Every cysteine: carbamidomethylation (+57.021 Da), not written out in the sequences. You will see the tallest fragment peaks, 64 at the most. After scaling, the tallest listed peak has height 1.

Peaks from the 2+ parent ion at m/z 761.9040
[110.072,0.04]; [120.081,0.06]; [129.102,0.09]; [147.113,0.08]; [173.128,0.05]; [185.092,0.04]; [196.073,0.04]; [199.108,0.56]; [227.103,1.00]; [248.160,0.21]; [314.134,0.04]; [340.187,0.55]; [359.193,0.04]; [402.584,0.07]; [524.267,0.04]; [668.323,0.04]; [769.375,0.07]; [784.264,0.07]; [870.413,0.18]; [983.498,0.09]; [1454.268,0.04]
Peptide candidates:
1) LSPELLTTGSFETK | near certain
Explained intensity: 45%
Bonds covered: 7 of 13
Source protein: Hexokinase-2 (Hk2, O08528)
Residues: 324-337
Taxon: Mus musculus
Observed mass: 1521.793 Da
Stretches of unproven order: L1-L5, G9-S10, F11-E12
Marked peaks: 120.081 is imm(F), 129.102 is y1-H2O, 147.113 is y1, 173.128 is a2, 248.160 is y2, 314.134 is internal SPE, 340.187 is internal PEL, 359.193 is y3-H2O, 524.267 is y4, 668.323 is y6, 769.375 is y7, 870.413 is y8, 983.498 is y9

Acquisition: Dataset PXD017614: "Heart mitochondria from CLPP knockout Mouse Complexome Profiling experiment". In terms of species, the sample is from Mus musculus. Recorded for this sample: material: heart mitochondria; extract: digitonin, BN-PAGE gel slices. The peptides come from proteins digested with trypsin. MS used: Q Exactive. Fragment peaks have been charge-reduced to 1+ wherever their charge could be determined.